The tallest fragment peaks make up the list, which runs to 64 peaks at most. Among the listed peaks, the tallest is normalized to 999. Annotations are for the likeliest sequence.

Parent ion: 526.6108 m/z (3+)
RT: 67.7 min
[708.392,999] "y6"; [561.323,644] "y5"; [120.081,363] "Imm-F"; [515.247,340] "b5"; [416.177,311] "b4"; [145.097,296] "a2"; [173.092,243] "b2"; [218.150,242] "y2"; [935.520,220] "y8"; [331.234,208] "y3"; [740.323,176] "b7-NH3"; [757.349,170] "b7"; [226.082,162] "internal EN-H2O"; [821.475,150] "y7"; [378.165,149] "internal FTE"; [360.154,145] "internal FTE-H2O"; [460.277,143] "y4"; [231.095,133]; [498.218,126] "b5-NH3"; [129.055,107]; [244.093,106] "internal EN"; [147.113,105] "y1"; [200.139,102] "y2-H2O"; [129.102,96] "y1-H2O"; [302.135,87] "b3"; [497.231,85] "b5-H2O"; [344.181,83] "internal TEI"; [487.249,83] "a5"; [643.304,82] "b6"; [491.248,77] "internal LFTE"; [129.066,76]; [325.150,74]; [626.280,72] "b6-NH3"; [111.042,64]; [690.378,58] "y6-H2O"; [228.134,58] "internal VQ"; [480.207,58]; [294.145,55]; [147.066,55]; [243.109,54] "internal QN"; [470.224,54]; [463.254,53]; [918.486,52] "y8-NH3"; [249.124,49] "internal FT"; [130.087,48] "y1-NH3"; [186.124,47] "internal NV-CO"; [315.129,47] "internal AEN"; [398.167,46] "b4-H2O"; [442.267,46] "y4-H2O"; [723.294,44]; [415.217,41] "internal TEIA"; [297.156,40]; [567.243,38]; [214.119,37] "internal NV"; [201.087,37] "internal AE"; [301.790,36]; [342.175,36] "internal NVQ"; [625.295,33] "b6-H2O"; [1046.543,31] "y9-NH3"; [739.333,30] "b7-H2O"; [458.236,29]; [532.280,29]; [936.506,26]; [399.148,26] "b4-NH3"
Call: TAENVQNLFTEIAK
Estimated probability: 0.99
Modifications: none
Elemental formula: C69H112N18O24
Error: +0.6 ppm
Neutral mass: 1576.811 Da

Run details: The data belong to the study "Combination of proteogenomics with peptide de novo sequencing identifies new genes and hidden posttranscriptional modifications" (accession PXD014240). The biological material was derived from Sordaria macrospora. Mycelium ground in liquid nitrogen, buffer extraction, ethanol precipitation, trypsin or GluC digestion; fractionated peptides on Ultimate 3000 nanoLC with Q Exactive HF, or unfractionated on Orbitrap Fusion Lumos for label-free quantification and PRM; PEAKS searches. Experimental condition: strain: R19027 (wild type); genotype: wild type; genome: PRJNA391581; material: mycelium; time: 7 days; medium: BMM liquid medium; method: trypsin digestion, pH 8. Peptides were produced with trypsin as the protease.